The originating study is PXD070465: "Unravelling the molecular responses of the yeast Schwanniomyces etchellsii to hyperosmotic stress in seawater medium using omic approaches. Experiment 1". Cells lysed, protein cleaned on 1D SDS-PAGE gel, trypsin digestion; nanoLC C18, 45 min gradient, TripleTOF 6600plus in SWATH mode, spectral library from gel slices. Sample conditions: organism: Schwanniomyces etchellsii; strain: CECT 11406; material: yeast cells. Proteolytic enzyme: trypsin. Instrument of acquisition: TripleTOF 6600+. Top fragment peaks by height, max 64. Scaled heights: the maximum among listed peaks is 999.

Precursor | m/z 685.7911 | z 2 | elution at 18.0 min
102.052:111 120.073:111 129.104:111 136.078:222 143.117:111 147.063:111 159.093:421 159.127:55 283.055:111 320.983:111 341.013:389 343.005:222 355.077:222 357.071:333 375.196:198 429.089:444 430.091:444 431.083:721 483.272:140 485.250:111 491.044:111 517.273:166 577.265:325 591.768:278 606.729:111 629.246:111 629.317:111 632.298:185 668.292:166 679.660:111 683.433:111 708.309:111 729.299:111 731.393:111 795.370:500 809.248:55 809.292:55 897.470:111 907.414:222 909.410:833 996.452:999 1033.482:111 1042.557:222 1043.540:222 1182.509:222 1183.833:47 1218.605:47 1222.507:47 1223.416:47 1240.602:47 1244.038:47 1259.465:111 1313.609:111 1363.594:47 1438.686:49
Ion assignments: 375.196 is y3 +AER | 517.273 is y5 +AA | 632.298 is y6 +D | 795.370 is y7 +Y | 909.410 is y8 +N | 996.452 is y9 +S | 1182.509 is y10 +W | 591.768 is y10++ | 136.078 is imm Y | 159.093 is imm W
Candidates:
1) GMWSNYDAAAER	99%
Mods: none
Calculated monoisotopic mass: 1369.5721 Da
Precursor mass error: -3.2 ppm
Matched intensity: 37%
Bond coverage: 7 of 11
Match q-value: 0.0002
Precursor neutral mass: 1369.568 Da
Order not fixed by the main ion series: G1-M2, A10-R12